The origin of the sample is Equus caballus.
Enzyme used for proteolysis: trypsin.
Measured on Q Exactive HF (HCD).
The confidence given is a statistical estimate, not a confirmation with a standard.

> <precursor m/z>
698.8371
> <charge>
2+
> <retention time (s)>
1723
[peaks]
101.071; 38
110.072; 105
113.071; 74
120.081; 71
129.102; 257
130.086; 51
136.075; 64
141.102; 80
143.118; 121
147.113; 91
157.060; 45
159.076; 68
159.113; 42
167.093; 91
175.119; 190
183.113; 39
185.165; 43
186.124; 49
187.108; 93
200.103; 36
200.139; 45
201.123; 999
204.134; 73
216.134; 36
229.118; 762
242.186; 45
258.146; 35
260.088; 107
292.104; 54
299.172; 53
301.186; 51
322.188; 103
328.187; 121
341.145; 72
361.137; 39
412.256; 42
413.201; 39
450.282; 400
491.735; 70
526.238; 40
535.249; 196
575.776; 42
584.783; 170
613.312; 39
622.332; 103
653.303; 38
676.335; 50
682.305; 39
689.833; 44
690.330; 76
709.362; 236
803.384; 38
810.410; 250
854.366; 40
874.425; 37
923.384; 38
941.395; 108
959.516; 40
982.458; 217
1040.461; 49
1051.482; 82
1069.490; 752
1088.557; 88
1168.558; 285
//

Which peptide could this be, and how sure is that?
DIVSD(+57.02)TSGDFRK - fairly high

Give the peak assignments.
201.12 [a2], 229.12 [b2], 1069.49 [y9], 450.28 [y3], 1168.56 [y10], 129.10 [y1-H2O], 810.41 [y7], 709.36 [y6], 982.46 [y8], 535.25 [y9++], 584.78 [y10++], 328.19 [b3], 260.09 [int. SD(+57.02)], 622.33 [y5], 187.11 [int. VS], 147.11 [y1], 1051.48 [y9-H2O], 690.33 [precursor-NH3++], 120.08 [imm F], 491.74 [y8++], 130.09 [y1-NH3], 689.83 [precursor-H2O++], 575.78 [y10-H2O++], 159.11 [int. VS-CO], 526.24 [y9-H2O++], 361.14 [int. SD(+57.02)T]